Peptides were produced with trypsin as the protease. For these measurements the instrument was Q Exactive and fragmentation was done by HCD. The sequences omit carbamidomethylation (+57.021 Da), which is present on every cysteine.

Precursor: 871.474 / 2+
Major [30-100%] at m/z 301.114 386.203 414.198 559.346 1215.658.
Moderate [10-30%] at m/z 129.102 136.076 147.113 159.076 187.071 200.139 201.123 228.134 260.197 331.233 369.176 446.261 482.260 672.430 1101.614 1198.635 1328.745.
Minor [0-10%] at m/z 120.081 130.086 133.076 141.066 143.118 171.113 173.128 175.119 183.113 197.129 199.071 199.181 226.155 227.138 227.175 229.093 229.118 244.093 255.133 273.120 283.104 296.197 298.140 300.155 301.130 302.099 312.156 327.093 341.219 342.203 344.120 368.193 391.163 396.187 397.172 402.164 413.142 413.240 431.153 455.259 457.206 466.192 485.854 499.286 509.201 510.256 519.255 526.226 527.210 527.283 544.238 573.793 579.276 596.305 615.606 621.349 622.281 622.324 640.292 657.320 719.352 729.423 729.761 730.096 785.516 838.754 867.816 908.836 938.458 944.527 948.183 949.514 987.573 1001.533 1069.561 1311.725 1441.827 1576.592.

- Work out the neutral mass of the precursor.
  With 1.00728 as the proton mass, (m/z − 1.00728) × 2 = 1740.933 Da.

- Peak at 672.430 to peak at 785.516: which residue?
  Between the peaks lies a gap of 113.086, matching leucine or isoleucine (L/I), for which the residue mass is 113.084.

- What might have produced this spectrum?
  GENLINNDSLILDAIK (99%)

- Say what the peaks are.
    301.114 b3
  1215.658 y11
  386.203 a4
  414.198 b4
  559.346 y5
  187.071 b2
  1328.745 y12
  129.102 y1-H2O
  200.139 int. NL-CO
  228.134 int. NL
  331.233 y3
  446.261 y4
  1101.614 y10
  672.430 y6
  159.076 a2
  147.113 y1
  1198.635 y11-NH3
  260.197 y2
  201.123 int. SL
  987.573 y9
  273.120 a3
  199.181 int. LI-CO
  229.118 int. LD
  283.104 b3-H2O
  300.155 int. LDA
  130.086 y1-NH3
  183.113 int. SL-H2O
  396.187 b4-H2O
  1441.827 y13
  244.093 int. EN
  785.516 y7
  431.153 int. NNDS
  341.219 int. NLI
  499.286 a5
  413.240 int. ILDA
  1311.725 y12-NH3
  397.172 b4-NH3
  455.259 int. NLIN
  342.203 int. ILD
  527.283 b5
  457.206 int. INND
  229.093 int. NN
  510.256 b5-NH3
  227.175 int. LI
  173.128 int. SL-CO
  344.120 int. NND

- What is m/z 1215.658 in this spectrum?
  Identity of m/z 1215.658: y11 - the last 11 residues (NNDSLILDAIK), charge 1+.

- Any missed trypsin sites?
  None.

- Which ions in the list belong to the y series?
  y1, y2, y3, y4, y5, y6, y7, y9, y10, y11, y12 and y13.